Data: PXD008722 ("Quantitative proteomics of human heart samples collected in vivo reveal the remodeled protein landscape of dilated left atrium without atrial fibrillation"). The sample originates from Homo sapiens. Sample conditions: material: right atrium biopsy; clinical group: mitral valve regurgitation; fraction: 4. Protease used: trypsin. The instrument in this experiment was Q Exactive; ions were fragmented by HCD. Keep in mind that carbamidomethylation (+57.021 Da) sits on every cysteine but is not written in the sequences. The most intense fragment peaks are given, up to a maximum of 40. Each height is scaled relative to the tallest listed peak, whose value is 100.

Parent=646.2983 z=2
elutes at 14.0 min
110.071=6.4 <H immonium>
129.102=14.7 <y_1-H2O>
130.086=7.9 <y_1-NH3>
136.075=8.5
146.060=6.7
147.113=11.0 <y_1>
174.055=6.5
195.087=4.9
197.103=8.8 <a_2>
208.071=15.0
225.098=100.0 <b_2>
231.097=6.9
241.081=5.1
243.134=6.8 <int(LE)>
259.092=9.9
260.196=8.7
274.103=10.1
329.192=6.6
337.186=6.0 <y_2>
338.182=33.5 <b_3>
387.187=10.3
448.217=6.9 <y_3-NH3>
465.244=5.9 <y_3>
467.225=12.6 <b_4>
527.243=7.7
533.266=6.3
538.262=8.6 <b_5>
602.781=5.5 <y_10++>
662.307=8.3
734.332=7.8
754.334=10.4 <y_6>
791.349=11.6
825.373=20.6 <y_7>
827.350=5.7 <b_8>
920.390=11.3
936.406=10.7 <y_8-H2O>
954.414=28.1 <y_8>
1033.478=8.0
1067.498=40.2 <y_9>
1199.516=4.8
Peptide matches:
1) SHLEASSDQW(+3.99)K - good, 90%
Mods: oxidation to kynurenine on W10
Formula: C54H82N16O21
Calculated monoisotopic mass: 1290.5840 Da
Explained intensity: 68%